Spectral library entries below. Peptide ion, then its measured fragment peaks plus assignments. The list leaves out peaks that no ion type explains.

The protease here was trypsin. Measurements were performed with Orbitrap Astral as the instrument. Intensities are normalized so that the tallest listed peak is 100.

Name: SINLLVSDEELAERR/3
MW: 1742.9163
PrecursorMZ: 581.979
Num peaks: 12
173.1283 100 a2
175.1187 25 y1
201.1232 24 b2
315.1654 31 b3
451.7372 18 y7 2+
552.7670 20 y9 2+
602.3005 30 y10 2+
658.8435 47 y11 2+
715.3859 28 y12 2+
763.8921 31 y13-NH3 2+
772.4059 35 y13 2+
772.9074 59 y13 2+ isotope
Confidence: 0.99